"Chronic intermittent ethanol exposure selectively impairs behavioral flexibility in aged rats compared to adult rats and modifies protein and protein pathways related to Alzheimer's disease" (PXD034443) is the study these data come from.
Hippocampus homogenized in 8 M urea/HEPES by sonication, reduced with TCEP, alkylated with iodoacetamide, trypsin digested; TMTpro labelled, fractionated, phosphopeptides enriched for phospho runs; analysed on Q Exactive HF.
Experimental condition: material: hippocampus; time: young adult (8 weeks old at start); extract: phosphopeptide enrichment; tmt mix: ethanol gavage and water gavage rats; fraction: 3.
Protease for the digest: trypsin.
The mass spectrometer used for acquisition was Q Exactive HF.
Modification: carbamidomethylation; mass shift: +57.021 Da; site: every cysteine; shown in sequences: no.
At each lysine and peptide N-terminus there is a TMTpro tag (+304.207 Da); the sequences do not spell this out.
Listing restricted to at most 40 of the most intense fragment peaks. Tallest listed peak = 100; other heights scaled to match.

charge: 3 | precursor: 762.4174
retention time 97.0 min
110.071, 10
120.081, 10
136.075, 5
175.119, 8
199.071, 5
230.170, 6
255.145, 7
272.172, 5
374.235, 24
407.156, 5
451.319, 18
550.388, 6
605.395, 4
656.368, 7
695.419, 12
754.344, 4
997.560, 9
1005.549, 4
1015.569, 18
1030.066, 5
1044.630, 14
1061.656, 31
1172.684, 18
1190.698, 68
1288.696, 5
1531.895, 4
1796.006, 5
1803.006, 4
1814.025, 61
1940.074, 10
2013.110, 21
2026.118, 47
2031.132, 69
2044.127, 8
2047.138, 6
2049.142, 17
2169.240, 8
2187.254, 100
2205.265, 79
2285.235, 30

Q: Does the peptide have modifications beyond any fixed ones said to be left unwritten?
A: Yes. Present: phosphorylation on S1.

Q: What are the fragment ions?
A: 175.119 y1, 272.172 y2, 695.419 y6, 1061.656 y9, 1190.698 y10, 1531.895 y13, 1814.025 y16, 754.344 b4, 255.145 y2-NH3, 1044.630 y9-NH3, 1172.684 y10-H2O, 1288.696 y11-NH3, 1796.006 y16-H2O, 656.368 b4-H3PO4, 997.560 b7-H3PO4, 1803.006 b14-H3PO4, 2285.235 precursor

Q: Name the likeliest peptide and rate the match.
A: S(+79.97)PGQIIDEPIRPVNIPR
Match confidence: 99%
Other possibilities: nothing close